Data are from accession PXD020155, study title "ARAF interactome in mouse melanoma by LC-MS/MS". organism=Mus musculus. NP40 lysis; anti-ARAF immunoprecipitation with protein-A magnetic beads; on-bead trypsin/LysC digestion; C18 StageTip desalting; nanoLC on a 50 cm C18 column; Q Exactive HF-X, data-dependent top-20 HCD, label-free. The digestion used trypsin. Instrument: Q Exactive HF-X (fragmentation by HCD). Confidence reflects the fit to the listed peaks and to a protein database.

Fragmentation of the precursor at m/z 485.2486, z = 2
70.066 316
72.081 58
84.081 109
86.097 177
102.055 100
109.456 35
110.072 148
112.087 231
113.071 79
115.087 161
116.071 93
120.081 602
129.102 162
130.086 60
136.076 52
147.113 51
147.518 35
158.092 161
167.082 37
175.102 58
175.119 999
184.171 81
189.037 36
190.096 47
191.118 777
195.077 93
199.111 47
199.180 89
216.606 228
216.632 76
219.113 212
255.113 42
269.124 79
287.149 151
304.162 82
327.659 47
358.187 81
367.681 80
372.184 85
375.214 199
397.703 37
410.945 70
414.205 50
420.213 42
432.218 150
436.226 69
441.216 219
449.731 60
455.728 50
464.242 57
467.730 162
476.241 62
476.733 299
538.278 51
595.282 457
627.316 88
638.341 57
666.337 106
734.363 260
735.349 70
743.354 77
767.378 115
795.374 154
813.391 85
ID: AFRYQER
Est. probability: 0.99
Modified residues: none
Molecular formula: C43H64N14O12
Calculated mass: 968.4828 Da
From protein: SPRY domain containing 3 (Spryd3, E9Q9B3)
Location: 39-45
Species: Mus musculus
Peak labels: 102.06: Imm-E, 112.09: Imm-R-NH3, 120.08: Imm-F, 136.08: Imm-Y, 158.09: y1-NH3, 175.12: y1, 191.12: a2, 219.11: b2, 304.16: y2, 358.19: b3-NH3, 367.68: y5-NH3^2+, 375.21: b3, 414.21: y3-H2O, 432.22: y3, 441.22: y6-NH3^2+, 449.73: y6^2+, 476.24: precursor-H2O^2+, 476.73: precursor-NH3^2+, 538.28: b4, 595.28: y4, 638.34: a5, 666.34: b5, 734.36: y5-NH3, 795.37: b6